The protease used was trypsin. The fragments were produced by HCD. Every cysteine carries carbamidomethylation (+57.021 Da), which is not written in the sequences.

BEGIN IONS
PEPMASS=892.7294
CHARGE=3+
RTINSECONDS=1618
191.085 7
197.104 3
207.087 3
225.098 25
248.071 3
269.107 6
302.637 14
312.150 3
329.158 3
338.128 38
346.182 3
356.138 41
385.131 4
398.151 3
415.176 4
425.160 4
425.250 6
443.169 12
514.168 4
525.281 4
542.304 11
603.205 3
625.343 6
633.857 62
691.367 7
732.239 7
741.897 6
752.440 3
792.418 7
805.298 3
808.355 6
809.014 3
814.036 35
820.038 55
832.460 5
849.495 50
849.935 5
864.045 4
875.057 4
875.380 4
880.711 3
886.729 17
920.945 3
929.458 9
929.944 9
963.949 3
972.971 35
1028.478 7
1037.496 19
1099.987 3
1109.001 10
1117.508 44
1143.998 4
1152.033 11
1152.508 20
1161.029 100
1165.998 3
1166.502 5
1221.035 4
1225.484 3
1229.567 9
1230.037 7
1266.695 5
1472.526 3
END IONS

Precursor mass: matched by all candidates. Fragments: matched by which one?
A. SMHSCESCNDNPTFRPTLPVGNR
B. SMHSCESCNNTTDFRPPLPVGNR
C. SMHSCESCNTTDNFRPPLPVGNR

Select C (SMHSCESCNTTDNFRPPLPVGNR).

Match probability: 99%
Fragment annotation:
- 191.085: a2
- 197.104: internal HS-CO
- 207.087: internal HS-H2O
- 225.098: internal HS
- 248.071: internal SC
- 269.107: internal MH
- 329.158: y3-NH3
- 338.128: b3-H2O
- 346.182: y3
- 356.138: b3
- 385.131: internal HSC
- 415.176: a4
- 425.160: b4-H2O
- 425.250: y8^2
- 443.169: b4
- 514.168: internal HSCE
- 525.281: y5-NH3
- 542.304: y5
- 603.205: b5
- 625.343: y11-NH3^2
- 633.857: y11^2
- 691.367: y12^2
- 732.239: b6
- 741.897: y13^2
- 752.440: y7
- 792.418: y14^2
- 820.038: y21^3
- 832.460: y8-NH3
- 849.495: y8
- 886.729: prec-H2O^3
- 920.945: y16-NH3^2
- 929.458: y16^2
- 963.949: y17-H2O^2
- 972.971: y17^2
- 1028.478: y18-H2O^2
- 1037.496: y18^2
- 1109.001: y19-NH3^2
- 1117.508: y19^2
- 1152.033: y20-H2O^2
- 1152.508: y20-NH3^2
- 1161.029: y20^2
- 1165.998: b20^2
- 1166.502: b20^2 isotope
- 1221.035: y21-NH3^2
- 1229.567: y21^2
- 1266.695: y11